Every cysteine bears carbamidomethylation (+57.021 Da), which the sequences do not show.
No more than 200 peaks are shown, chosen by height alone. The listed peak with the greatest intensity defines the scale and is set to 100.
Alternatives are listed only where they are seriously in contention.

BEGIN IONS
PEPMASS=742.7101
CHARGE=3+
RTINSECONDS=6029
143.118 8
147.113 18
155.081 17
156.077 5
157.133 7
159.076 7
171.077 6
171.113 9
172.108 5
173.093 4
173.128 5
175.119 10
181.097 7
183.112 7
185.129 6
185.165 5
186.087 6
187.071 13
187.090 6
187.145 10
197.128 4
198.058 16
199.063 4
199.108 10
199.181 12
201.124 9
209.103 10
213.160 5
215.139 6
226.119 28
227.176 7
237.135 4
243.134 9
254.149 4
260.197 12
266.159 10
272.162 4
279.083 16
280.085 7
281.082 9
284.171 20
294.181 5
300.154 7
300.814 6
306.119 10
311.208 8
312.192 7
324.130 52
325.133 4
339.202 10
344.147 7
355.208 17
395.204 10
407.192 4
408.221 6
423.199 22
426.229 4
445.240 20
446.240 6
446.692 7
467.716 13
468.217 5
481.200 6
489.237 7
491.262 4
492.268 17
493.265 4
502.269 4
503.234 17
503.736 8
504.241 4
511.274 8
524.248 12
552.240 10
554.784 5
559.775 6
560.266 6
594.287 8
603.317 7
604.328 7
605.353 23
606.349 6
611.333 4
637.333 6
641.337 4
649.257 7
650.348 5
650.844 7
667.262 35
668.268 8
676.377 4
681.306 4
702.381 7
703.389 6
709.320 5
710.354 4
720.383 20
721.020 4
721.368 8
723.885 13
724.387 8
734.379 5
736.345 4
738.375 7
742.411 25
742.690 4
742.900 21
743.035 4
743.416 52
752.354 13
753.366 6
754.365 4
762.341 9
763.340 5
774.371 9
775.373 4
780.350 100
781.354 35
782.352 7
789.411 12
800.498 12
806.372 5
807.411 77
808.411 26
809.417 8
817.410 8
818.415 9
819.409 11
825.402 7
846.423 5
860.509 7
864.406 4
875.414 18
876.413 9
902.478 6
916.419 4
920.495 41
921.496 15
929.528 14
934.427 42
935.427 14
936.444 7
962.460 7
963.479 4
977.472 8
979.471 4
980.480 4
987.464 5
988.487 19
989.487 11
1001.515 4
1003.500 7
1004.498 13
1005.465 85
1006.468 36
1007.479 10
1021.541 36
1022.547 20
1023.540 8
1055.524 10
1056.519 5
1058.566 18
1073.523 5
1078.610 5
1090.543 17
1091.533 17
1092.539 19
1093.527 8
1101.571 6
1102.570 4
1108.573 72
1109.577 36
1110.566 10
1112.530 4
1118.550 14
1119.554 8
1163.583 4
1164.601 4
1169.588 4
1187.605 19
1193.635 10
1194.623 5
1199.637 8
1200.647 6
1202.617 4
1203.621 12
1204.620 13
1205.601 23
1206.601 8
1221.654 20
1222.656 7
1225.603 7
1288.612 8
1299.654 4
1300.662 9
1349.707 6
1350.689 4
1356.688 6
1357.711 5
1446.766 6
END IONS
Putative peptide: ADHVEDLPGALSTLSDLHAHK [confident]
PTMs: none; Calculated monoisotopic mass: 2225.1077 Da; Precursor mass error: +0.4 ppm; Intensity explained: 58%; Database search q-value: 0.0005; Observed mass: 2225.108 Da; Specificity: one end was not made by the enzyme; Order not fixed by the main ion series: A1-D2
Interpreted peaks: 147.113 is y1, 155.081 is internal PG, 157.133 is internal AL-CO, 159.076 is a2, 173.128 is internal LS-CO, 183.112 is internal LS-H2O, 185.129 is internal AL, 187.071 is b2, 187.145 is internal TL-CO, 197.128 is internal TL-H2O, 201.124 is internal LS, 209.103 is internal HA, 215.139 is internal TL, 226.119 is internal PGA, 237.135 is internal HV, 254.149 is internal ALS-H2O, 266.159 is y2-H2O, 272.162 is internal ALS, 284.171 is y2, 306.119 is b3-H2O, 324.130 is b3, 325.133 is b3 isotope, 339.202 is internal LPGA, 344.147 is internal VED, 355.208 is y3, 395.204 is y7-H2O++, 423.199 is b4, 467.716 is b9++, 468.217 is b9++ isotope, 481.200 is internal DHVE, 492.268 is y4, 502.269 is y9-H2O++, 503.234 is b10++, 503.736 is b10++ isotope, 504.241 is b10++ 2nd isotope, 511.274 is y9++, 524.248 is a5, 552.240 is b5, 554.784 is y10++, 559.775 is b11++, 594.287 is b12-H2O++, 605.353 is y5, 611.333 is y11++, 649.257 is b6-H2O, 667.262 is b6, 668.268 is b6 isotope, 710.354 is b14++, 720.383 is y6, 723.885 is y14++, 724.387 is y14++ isotope, 752.354 is a7, 762.341 is b7-H2O, 763.340 is b7-H2O isotope, 780.350 is b7, 781.354 is b7 isotope, 782.352 is b7 2nd isotope, 807.411 is y7, 808.411 is y7 isotope, 809.417 is y7 2nd isotope, 916.419 is b9-H2O, 920.495 is y8, 921.496 is y8 isotope, 934.427 is b9, 935.427 is b9 isotope, 977.472 is a10, 987.464 is b10-H2O, 1005.465 is b10, 1006.468 is b10 isotope, 1007.479 is b10 2nd isotope, 1021.541 is y9, 1022.547 is y9 isotope, 1108.573 is y10, 1109.577 is y10 isotope, 1118.550 is b11, 1119.554 is b11 isotope, 1204.620 is y11-NH3, 1221.654 is y11, 1222.656 is y11 isotope, 1288.612 is b13-H2O, 1349.707 is y13, 1446.766 is y14

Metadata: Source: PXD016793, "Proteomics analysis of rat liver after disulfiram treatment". Sample: Rattus norvegicus. Recorded for this sample: strain: Sprague-Dawley; material: liver; treatment: disulfiram; dose: 100 mg/kg body weight; medium: standard diet; time: 12 weeks. The enzyme used for digestion was trypsin. Which instrument and fragmentation? Q Exactive and HCD.